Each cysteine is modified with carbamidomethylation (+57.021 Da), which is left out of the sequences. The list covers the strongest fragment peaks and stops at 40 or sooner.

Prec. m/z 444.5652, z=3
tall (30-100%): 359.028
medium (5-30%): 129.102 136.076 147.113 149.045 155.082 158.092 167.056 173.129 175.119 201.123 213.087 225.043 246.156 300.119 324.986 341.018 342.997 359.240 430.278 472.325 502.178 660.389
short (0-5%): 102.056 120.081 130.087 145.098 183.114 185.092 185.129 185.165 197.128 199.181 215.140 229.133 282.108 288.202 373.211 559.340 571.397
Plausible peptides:
1. ATSPDSSDVIIAR	90%
Mods: none
Formula: C55H94N16O22
Calculated mass: 1330.6729 Da
Precursor error: +0.7 ppm
Share of listed intensity explained: 26%
Bond coverage: 5 of 12
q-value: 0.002
Source protein: Cuticular protein 49Ae (Cpr49Ae, Q95RB2)
Residues: 64-76
Order not fixed by the main ion series: A1-D8
What each peak is: a2 at 145.098 | b2-H2O at 155.082 | y1-NH3 at 158.092 | y1 at 175.119 | y2 at 246.156 | int(SPD-H2O) at 282.108 | int(SPD) at 300.119 | y3 at 359.240 | y4 at 472.325 | int(PDSSD) at 502.178 | y5 at 571.397

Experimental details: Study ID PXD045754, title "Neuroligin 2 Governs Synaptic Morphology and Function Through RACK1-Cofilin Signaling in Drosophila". Taxon: Drosophila melanogaster. Sample details: extract: affinity pull-down. The digesting enzyme was trypsin. Instrument: Q Exactive; fragmentation: HCD.